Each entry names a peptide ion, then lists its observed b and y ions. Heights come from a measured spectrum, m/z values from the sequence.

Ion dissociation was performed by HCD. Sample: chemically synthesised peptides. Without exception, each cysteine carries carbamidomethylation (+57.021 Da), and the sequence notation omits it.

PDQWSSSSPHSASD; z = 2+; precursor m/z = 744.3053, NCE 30
134.045	9 [y1],
213.087	41 [b2],
221.077	18 [y2],
341.146	100 [b3],
516.205	14 [y5],
527.225	18 [b4],
555.236	18 [b10++],
598.752	14 [b11++],
613.258	50 [y6],
614.257	18 [b5],
700.290	18 [y7],
787.322	14 [y8],
874.354	32 [y9],
875.353	9 [b8],
961.386	55 [y10],
1147.465	36 [y11],
1390.551	9 [y13]

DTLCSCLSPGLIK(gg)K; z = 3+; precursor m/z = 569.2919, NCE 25
147.113	4 [y1],
217.082	20 [b2],
330.166	4 [b3],
385.250	100 [y6++],
389.251	11 [y2],
428.766	14 [y7++],
490.197	5 [b4],
502.335	13 [y3],
565.324	3 [y9++],
577.229	2 [b5],
608.840	11 [y10++],
615.419	5 [y4],
672.440	17 [y5],
688.855	35 [y11++],
737.259	13 [b6],
745.397	30 [y12++],
769.493	97 [y6],
850.343	9 [b7],
856.525	22 [y7],
937.375	6 [b8],
969.609	5 [y8],
1091.450	1 [b10],
1129.640	2 [y9],
1216.672	3 [y10]

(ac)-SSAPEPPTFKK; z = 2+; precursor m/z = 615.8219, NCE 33
147.113	4 [y1],
217.082	8 [b2],
275.208	3 [y2],
288.119	11 [b3],
359.218	14 [y6++],
385.172	2 [b4],
422.276	3 [y3],
472.266	28 [y8++],
507.785	4 [y9++],
620.377	7 [y5],
717.429	100 [y6],
846.472	5 [y7],
943.525	54 [y8],
1014.562	2 [y9]

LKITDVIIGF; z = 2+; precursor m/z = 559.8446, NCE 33
166.086	91 [y1],
223.108	100 [y2],
242.186	9 [b2],
336.192	17 [y3],
355.270	8 [b3],
392.252	1 [b7++],
449.276	2 [y4],
456.318	4 [b4],
571.345	11 [b5],
670.413	49 [b6],
783.497	67 [b7],
896.582	15 [b8],
953.603	7 [b9]

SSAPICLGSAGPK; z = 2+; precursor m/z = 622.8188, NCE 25
175.071	2 [b2],
246.108	2 [b3],
343.161	2 [b4],
456.245	1 [b5],
500.268	100 [y10++],
516.278	6 [y6],
535.787	29 [y11++],
629.362	4 [y7],
789.392	12 [y8],
902.476	3 [y9],
999.529	18 [y10],
1070.566	2 [y11]

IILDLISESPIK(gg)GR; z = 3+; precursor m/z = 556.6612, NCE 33
175.119	2 [y1],
227.175	40 [b2],
232.140	13 [y2],
340.259	2 [b3],
342.711	33 [y5++],
386.227	10 [y6++],
455.286	27 [b4],
474.278	20 [y3],
494.265	4 [y8++],
550.807	4 [y9++],
568.370	14 [b5],
587.362	13 [y4],
607.349	3 [y10++],
664.862	2 [y11++],
681.455	3 [b6],
684.415	79 [y5],
721.404	4 [y12++],
771.447	52 [y6],
900.490	24 [y7],
987.522	100 [y8],
1100.606	17 [y9],
1213.690	2 [y10],
1328.717	2 [y11]

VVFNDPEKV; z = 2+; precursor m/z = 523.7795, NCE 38
199.144	39 [b2],
246.181	51 [y2],
375.224	9 [y3],
472.277	100 [y4],
587.304	14 [y5],
701.346	15 [y6],
848.415	42 [y7],
947.483	9 [y8]

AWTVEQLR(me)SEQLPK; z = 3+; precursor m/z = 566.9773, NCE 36
147.113	15 [y1],
244.166	100 [y2],
258.124	29 [b2],
357.250	7 [y3],
359.171	3 [b3],
485.308	3 [y4],
492.795	1 [y8++],
543.291	2 [b9++],
556.825	6 [y9++],
621.346	22 [y10++],
670.880	17 [y11++],
701.383	2 [y6],
721.404	49 [y12++],
998.542	9 [b8],
1085.574	19 [b9],
1112.642	3 [y9],
1241.685	4 [y10]

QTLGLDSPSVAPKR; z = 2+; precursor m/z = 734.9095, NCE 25
175.119	21 [y1],
230.114	39 [b2],
343.198	15 [b3],
400.219	10 [b4],
400.267	43 [y3],
421.248	10 [y8++],
471.304	41 [y4],
513.303	11 [b5],
563.814	17 [y11++],
620.356	47 [y12++],
628.330	22 [b6],
657.404	6 [y6],
670.880	21 [y13++],
715.362	7 [b7],
754.457	82 [y7],
841.489	91 [y8],
956.516	100 [y9],
998.515	6 [b10],
1069.600	18 [y10],
1126.621	67 [y11],
1239.706	34 [y12],
1340.753	3 [y13]

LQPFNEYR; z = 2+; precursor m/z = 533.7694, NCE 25
242.150	41 [b2],
338.182	2 [y2],
413.198	47 [y6++],
581.268	2 [y4],
728.336	2 [y5],
825.389	100 [y6]

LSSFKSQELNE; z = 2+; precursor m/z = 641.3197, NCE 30
148.060	58 [y1],
201.123	52 [b2],
262.103	100 [y2],
288.155	5 [b3],
375.187	12 [y3],
435.224	8 [b4],
454.230	13 [b8++],
563.319	17 [b5],
567.793	6 [b10++],
650.351	9 [b6],
778.409	22 [b7],
847.416	21 [y7],
907.452	93 [b8],
994.484	13 [y8],
1020.536	67 [b9],
1081.516	29 [y9],
1134.579	15 [b10],
1168.548	17 [y10]

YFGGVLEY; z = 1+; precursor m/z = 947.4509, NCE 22
311.139	4 [b2],
424.208	13 [y3],
425.182	18 [b4],
523.276	3 [y4],
524.250	67 [b5],
580.298	5 [y5],
637.334	90 [b6],
766.377	100 [b7]

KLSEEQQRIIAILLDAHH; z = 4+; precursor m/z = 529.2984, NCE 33
156.077	31 [y1],
182.590	2 [y3++],
240.104	3 [y4++],
242.186	3 [b2],
293.136	10 [y2],
296.646	13 [y5++],
353.188	8 [y6++],
364.173	17 [y3],
479.200	49 [y4],
500.265	11 [b8++],
556.807	20 [b9++],
592.284	42 [y5],
613.349	25 [b10++],
648.867	100 [b11++],
705.409	52 [b12++],
761.951	10 [b13++]

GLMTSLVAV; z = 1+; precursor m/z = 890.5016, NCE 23
403.201	8 [b4],
490.233	6 [b5],
603.317	54 [b6],
702.385	100 [b7],
773.423	55 [b8]